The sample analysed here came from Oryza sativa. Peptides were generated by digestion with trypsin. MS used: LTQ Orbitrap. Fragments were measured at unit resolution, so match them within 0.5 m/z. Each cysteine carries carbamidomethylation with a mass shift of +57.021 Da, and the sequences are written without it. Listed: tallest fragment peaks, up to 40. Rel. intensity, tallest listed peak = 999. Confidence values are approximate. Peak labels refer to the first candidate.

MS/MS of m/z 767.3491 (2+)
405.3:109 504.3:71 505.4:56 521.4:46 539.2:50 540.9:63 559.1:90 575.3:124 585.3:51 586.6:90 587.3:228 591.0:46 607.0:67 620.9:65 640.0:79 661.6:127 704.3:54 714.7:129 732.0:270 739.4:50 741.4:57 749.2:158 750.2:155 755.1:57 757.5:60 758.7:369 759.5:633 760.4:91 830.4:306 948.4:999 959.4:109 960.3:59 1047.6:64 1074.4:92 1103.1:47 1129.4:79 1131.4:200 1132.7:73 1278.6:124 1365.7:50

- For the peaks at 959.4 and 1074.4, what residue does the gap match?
  Observed difference: 115.0. Matching residue: aspartate (D). Residue mass: 115.0.

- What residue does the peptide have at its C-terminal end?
  Residue: arginine (R).

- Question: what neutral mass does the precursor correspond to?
  Take the m/z, subtract 1.00728, multiply what remains by 2, and you get 1532.684 Da.

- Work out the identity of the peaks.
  {"y3": 405.3, "b6": 575.3, "y12(2+)": 640.0, "b7": 704.3, "y14(2+)": 732.0, "y7-H2O": 741.4, "b8-H2O": 757.5, "prec-H2O(2+)": 758.7, "y7": 759.5, "y7+i": 760.4, "y8": 830.4, "y9": 959.4, "y9+i": 960.3, "y10": 1074.4, "b12": 1129.4, "y11": 1131.4, "y12": 1278.6, "y13": 1365.7}

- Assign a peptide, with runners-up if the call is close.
  APSFGDEAPAADTER
Chance of being right: 0.90
Other possibilities: nothing close

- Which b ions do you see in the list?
  b6, b7 and b12.

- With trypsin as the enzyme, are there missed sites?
  Zero missed sites.